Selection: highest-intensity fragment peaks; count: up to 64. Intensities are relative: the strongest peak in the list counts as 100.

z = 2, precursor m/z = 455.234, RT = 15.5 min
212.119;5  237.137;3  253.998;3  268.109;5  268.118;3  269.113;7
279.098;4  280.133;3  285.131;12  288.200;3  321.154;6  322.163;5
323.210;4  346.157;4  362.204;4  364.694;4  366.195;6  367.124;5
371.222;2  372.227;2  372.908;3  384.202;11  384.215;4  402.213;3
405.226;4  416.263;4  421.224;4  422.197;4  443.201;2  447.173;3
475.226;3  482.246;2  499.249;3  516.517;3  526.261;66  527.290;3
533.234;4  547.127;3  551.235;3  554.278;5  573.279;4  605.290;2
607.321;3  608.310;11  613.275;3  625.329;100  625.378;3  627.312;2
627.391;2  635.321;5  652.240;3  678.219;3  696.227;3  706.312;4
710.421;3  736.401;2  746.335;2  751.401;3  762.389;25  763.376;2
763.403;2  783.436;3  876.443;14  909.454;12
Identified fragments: 285.131 [b2+], 321.154 [y2-NH3+], 366.195 [b3-H2O+], 384.202 [b3+], 526.261 [y4+], 607.321 [y5-H2O+], 625.329 [y5+], 762.389 [y6+], 909.454 [precursor+]
ID: FHVSTYR (prob. 0.90)
Modifications: none
Formula: C42H60N12O11
Monoisotopic mass: 908.4505 Da
Explained intensity: 54%
Backbone bonds with an ion: 3 of 6
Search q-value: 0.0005
Source protein: UPF0303 protein BruAb1_1406 (BruAb1_1406, Q57C98)
Protein positions: 86-92
Neutral mass: 908.453 Da
Residues whose order the peaks leave open: S4-R7

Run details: The sample derives from Brucella abortus. Conditions of this sample: material: cell lysate; extract: Strep-tag affinity pull-down of MpcA (MagStrep XT beads). The proteins had been digested by trypsin. Instrument = timsTOF Pro.